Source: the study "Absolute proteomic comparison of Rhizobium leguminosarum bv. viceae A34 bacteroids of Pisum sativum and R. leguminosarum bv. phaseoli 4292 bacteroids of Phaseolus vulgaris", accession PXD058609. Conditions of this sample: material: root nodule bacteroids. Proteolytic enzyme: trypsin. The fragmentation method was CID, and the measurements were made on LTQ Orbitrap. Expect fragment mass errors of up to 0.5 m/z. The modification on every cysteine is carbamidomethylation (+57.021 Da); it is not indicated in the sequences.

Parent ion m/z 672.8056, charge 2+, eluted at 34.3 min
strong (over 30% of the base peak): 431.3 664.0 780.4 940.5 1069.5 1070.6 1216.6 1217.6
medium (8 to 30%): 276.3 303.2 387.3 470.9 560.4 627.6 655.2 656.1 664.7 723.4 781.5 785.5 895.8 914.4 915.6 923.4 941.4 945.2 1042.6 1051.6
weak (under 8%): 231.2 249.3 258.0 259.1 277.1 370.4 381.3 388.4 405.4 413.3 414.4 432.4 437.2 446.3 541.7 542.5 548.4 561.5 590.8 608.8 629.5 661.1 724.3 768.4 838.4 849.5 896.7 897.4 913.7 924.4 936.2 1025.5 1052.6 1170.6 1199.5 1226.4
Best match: KFECGYEQGAR
Match confidence: secure
Not ruled out: none found
Modified residues: only the fixed ones
Chemical formula: C57H85N17O19S
Theoretical neutral mass: 1343.5928 Da
Mass error: +2.8 ppm
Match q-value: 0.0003
Neutral mass: 1343.597 Da
Residues whose order the peaks leave open: G9-A10
Peak labels: 259.1 is b2-NH3 | 276.3 is b2 | 303.2 is y3 | 387.3 is b3-H2O | 405.4 is b3 | 413.3 is y4-H2O | 431.3 is y4 | 432.4 is y4 isotope | 470.9 is y8(2+) | 548.4 is b4-NH3 | 560.4 is y5 | 561.5 is y5 isotope | 608.8 is y10(2+) | 664.0 is prec-H2O(2+) | 664.7 is prec-NH3(2+) | 723.4 is y6 | 724.3 is y6 isotope | 768.4 is b6-NH3 | 780.4 is y7 | 781.5 is y7 isotope | 785.5 is b6 | 897.4 is b7-NH3 | 914.4 is b7 | 915.6 is b7 isotope | 923.4 is y8-NH3 | 924.4 is y8-NH3 isotope | 940.5 is y8 | 941.4 is y8 isotope | 1025.5 is b8-NH3 | 1042.6 is b8 | 1051.6 is y9-H2O | 1069.5 is y9 | 1070.6 is y9 isotope | 1170.6 is b10 | 1199.5 is y10-NH3 | 1216.6 is y10 | 1217.6 is y10 isotope